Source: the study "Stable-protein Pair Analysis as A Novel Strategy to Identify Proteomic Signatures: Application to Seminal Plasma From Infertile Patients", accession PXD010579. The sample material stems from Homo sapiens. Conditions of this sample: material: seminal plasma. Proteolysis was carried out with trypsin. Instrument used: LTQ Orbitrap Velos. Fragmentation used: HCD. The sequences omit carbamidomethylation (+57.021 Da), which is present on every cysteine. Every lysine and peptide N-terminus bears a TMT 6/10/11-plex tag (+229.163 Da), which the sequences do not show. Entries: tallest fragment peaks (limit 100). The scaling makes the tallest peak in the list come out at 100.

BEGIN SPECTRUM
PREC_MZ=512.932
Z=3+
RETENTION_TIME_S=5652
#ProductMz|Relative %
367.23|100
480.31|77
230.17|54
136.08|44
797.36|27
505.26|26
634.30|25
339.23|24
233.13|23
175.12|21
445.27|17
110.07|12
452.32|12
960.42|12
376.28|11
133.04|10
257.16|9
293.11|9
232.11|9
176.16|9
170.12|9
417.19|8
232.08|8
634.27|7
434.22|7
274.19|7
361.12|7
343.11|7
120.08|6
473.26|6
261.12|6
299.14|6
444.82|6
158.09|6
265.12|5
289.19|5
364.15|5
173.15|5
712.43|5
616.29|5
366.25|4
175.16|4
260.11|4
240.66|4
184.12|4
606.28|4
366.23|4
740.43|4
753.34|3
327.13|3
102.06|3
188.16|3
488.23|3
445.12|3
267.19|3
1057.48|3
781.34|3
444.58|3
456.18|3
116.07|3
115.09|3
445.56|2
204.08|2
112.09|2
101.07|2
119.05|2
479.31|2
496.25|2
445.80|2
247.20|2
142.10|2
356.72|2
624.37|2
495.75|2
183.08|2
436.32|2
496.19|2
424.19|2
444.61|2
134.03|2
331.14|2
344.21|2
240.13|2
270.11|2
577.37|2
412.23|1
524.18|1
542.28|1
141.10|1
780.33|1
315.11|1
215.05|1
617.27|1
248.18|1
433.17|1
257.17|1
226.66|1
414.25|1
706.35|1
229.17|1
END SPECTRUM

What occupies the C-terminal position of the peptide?
Arginine [R].

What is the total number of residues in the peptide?
Number of residues: 10.

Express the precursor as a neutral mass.
Mass (neutral) 1535.774 Da, computed as (m/z − 1.00728) × 3.

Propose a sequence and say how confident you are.
HLPYYEACVR - near certain, 99%

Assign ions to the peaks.
102.06,immonium E
110.07,immonium H
112.09,immonium R-NH3
133.04,immonium C(cam)
136.08,immonium Y
158.09,y1-NH3
175.12,y1
184.12,b1++
204.08,internal AC-CO
230.17,tag ion
232.08,internal AC
232.11,internal CV-CO
233.13,internal PY-CO
240.66,b2++
257.16,y2-NH3
260.11,internal CV
261.12,internal PY
265.12,internal YE-CO
274.19,y2
289.19,b3++
293.11,internal YE
299.14,internal YY-CO
327.13,internal YY
331.14,internal ACV
339.23,a1
343.11,internal EAC-H2O
361.12,internal EAC
364.15,internal YEA
367.23,b1
417.19,y3-NH3
424.19,internal PYY
434.22,y3
452.32,a2
456.18,internal YYE
480.31,b2
488.23,y4-NH3
505.26,y4
524.18,internal YEAC
577.37,b3
616.29,y5-H2O
617.27,y5-NH3
634.30,y5
712.43,a4
740.43,b4
780.33,y6-NH3
797.36,y6
960.42,y7
1057.48,y8